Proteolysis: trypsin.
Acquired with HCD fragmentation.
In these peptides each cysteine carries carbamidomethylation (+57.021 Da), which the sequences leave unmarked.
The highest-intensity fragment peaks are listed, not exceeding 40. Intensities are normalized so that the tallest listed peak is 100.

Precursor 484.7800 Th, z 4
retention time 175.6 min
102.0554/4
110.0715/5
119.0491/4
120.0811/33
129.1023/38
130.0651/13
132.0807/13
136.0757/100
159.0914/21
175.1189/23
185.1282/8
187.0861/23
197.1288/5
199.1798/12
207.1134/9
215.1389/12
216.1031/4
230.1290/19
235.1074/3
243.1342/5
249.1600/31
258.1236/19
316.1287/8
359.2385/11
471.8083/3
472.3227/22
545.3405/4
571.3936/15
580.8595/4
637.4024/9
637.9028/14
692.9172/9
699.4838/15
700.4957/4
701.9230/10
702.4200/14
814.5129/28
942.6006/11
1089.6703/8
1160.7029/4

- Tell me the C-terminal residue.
  It is arginine (R).

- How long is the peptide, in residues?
  The peptide is 16 residues long.

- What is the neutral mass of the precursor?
  M = (m/z − 1.00728) × 4 = 1935.091 Da.

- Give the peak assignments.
  imm E (102.06) | imm F (120.08) | imm Y (136.08) | imm W (159.09) | y1 (175.12) | internal LA (185.13) | internal YA-CO (207.11) | internal EL-CO (215.14) | internal AW-CO (230.13) | internal YA (235.11) | internal EL (243.13) | a2 (249.16) | internal AW (258.12) | internal WE (316.13) | y3 (359.24) | y8 2+ (471.81) | y4 (472.32) | y9 2+ (545.34) | y5 (571.39) | y10 2+ (580.86) | y11 2+ (637.40) | y11 2+ iso1 (637.90) | y12-H2O 2+ (692.92) | y6 (699.48) | y12 2+ (701.92) | y12 2+ iso1 (702.42) | y7 (814.51) | y8 (942.60) | y9 (1089.67) | y10 (1160.70)

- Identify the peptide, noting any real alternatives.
  LYAWELAFKDKVLAIR [firm]

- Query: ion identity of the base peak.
  m/z 136.0757 is imm Y: the immonium ion of tyrosine.

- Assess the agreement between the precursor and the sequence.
  Calculated m/z: 484.7818; error: -3.8 ppm.